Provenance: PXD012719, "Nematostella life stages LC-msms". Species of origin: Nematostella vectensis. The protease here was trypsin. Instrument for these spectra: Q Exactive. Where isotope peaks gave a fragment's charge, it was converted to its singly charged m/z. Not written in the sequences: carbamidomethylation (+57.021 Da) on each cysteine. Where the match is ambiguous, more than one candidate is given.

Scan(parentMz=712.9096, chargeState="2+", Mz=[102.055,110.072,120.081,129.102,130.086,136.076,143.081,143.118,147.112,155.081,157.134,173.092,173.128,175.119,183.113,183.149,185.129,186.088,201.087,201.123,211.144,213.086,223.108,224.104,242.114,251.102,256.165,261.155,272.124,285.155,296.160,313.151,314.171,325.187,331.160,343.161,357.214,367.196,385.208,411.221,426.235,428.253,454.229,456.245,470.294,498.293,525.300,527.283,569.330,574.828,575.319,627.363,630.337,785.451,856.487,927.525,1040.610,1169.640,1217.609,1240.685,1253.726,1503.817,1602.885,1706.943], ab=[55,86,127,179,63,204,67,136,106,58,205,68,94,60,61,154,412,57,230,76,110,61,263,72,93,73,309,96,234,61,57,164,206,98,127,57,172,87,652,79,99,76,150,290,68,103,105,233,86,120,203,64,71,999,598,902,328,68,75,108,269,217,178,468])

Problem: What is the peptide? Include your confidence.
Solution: IAAEIAAPLSQVNK 0.99

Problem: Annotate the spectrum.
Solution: 147.112 is y1 | 261.155 is y2 | 575.319 is y5 | 785.451 is y7 | 856.487 is y8 | 927.525 is y9 | 1040.610 is y10 | 1169.640 is y11 | 1240.685 is y12 | 185.129 is b2 | 256.165 is b3 | 385.208 is b4 | 498.293 is b5 | 569.330 is b6 | 129.102 is y1-H2O | 130.086 is y1-NH3 | 367.196 is b4-H2O | 157.134 is a2 | 357.214 is a4 | 470.294 is a5 | 143.081 is internal-AA | 173.092 is internal-AE-CO | 173.128 is internal-LS-CO | 183.113 is internal-LS-H2O | 183.149 is internal-PL-CO | 201.087 is internal-AE | 201.123 is internal-LS | 211.144 is internal-PL | 272.124 is internal-AAE | 296.160 is internal-AEI-H2O | 314.171 is internal-AEI | 426.235 is internal-PLSQ | 428.253 is internal-LSQV | 525.300 is internal-PLSQV | 102.055 is immonium E

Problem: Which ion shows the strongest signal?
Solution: Identity of m/z 785.451: y7 - the last 7 residues (PLSQVNK), charge 1+.

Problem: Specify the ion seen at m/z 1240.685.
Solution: m/z 1240.685 corresponds to y12, i.e. the last 12 residues (AEIAAPLSQVNK), charge 1+.

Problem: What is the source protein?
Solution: Band 7 domain-containing protein (NEMVEDRAFT_v1g160746, A7RMZ4), residues 366 to 379.